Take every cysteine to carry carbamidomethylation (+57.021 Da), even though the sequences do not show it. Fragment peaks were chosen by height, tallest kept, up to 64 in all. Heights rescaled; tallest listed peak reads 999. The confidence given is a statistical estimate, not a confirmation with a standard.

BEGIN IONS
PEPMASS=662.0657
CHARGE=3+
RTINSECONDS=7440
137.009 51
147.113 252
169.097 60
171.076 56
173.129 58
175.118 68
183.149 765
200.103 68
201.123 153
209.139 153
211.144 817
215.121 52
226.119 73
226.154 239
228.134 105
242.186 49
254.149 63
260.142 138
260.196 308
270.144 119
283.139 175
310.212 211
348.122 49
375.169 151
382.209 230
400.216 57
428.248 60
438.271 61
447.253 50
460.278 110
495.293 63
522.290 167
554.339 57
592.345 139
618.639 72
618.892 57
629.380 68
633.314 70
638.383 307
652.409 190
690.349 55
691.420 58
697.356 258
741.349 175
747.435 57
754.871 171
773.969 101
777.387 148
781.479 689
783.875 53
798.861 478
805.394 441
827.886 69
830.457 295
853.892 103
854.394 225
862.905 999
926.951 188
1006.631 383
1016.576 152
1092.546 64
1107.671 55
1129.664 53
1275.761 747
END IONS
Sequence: PLVQATVPATPKPPVLDLK
ID confidence: very high
Alternative assignments: none found
Precursor error: -0.8 ppm; Intensity explained: 51%; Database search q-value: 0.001; Measured neutral mass: 1983.175 Da; Stretches of unproven order: P1-L2, A5-V7, P8-A9, P11-K12, P13-D17
Peak identities:
147.113	y1
169.097	internal PA
173.129	internal TV-CO
183.149	a2
200.103	internal QA
201.123	internal TV
211.144	b2
226.154	internal PK
228.134	internal VQ
242.186	y2-H2O
260.196	y2
270.144	internal PAT
310.212	b3
400.216	internal VQAT
438.271	b4
495.293	internal PATPK
522.290	internal PPVLD
554.339	y10++
592.345	b6-H2O
629.380	y12-H2O++
638.383	y12++
691.420	b7-H2O
773.969	y15++
781.479	y7
1006.631	y9
1107.671	y10
1275.761	y12

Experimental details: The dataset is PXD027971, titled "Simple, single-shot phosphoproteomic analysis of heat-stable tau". Species in the dataset: Macaca mulatta and Rattus norvegicus. The sample: material: dorsolateral prefrontal cortex; time: 15.5 years of age; age group: young; extract: heat-stable fraction, total lysate (unenriched). enzyme=trypsin. The instrument was Q Exactive.